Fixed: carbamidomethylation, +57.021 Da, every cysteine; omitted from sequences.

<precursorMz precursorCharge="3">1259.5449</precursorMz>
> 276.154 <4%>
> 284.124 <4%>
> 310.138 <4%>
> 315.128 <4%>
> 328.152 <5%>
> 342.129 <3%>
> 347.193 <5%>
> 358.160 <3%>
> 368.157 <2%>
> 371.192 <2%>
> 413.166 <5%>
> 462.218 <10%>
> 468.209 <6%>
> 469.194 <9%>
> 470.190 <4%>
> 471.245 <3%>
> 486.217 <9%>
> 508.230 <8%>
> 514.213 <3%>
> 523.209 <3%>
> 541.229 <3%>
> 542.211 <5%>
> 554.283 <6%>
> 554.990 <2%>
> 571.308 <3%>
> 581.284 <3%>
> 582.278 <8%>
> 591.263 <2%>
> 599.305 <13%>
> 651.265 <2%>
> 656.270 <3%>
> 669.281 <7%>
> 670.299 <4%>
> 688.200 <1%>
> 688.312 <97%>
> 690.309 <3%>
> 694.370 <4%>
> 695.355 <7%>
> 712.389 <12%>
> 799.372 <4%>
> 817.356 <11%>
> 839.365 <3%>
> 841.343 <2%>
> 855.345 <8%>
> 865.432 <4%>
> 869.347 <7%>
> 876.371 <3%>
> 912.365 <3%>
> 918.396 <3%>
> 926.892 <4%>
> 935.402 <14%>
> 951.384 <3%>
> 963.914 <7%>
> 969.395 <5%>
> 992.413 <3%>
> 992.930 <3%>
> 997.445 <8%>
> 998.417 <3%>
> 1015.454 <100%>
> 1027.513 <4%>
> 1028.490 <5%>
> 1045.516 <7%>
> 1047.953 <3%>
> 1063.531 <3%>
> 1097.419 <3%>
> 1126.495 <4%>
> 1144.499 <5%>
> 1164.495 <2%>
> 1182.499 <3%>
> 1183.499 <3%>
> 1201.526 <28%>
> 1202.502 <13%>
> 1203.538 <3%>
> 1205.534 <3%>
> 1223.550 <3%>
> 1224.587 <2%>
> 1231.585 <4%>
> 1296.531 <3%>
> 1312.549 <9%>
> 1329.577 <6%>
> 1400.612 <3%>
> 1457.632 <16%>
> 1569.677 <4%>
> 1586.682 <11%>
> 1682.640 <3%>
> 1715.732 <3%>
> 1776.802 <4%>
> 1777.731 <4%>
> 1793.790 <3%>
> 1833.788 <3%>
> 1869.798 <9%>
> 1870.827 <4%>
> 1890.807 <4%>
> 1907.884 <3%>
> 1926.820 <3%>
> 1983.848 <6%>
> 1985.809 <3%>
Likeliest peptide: QLEDILSTYCVDNNQGGPGEEGAQGEPTEPEDAEK
Estimated probability: 0.99
Theoretical neutral mass: 3775.6279 Da | Precursor error: -4.0 ppm | Share of listed intensity explained: 80% | Backbone bonds with an ion: 24 of 34 | Organism: Cricetulus griseus | Residues the ladder does not order: Q1-E3, S7-Y9, V11-Q15, P18-G19, E34-K35
Assignments:
y2 +EK 276.15
y3 +A 347.19
y4 +D 462.22
y5 +E 591.26
y6 +P 688.31
y7 +E 817.36
y8 +T 918.40
y9 +P 1015.45
y9²⁺ 508.23
y10 +E 1144.50
y11 +G 1201.53
y12 +Q 1329.58
y13 +A 1400.61
y14 +G 1457.63
y15 +E 1586.68
y16 +E 1715.73
y18 +PG 1869.80
y18²⁺ 935.40
y19 +G 1926.82
y19²⁺ 963.91
y20 +G 1983.85
y20²⁺ 992.41
b3 +QLE 371.19
b4 +D 486.22
b5 +I 599.31
b6 +L 712.39
b9 +STY 1063.53
b10 +C 1223.55
b15 1793.79
y6-H2O 670.30
y9-H2O 997.45
y9-NH3 998.42
y10-H2O 1126.50
y11-H2O 1183.50
y12-NH3 1312.55
y15-NH3 1569.68
y18-NH3²⁺ 926.89
y21-NH3²⁺ 1047.95
b4-H2O 468.21
b4-NH3 469.19
b5-H2O 581.28
b5-NH3 582.28
b6-H2O 694.37
b6-NH3 695.36
b9-H2O 1045.52
b10-H2O 1205.53
b15-NH3 1776.80
b16-NH3 1833.79
b17-NH3 1890.81
a5 571.31
internal PGE 284.12
internal EPT-H2O 310.14
internal QGE 315.13
internal EPT 328.15
internal PED 342.13
internal LED 358.16
internal PGEE 413.17
internal PGEEG 470.19
internal LEDI 471.25
internal PGEEGA 541.23
internal PEDAE 542.21

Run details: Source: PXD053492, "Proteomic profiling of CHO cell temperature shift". The sample was taken from Cricetulus griseus. Sample details: strain: CHO-K1 (monoclonal antibody producing); material: cells; medium: SFM-II; treatment: temperature shift to 31 °C. The sample was digested using trypsin. Instrument: Orbitrap Eclipse; fragmentation: HCD.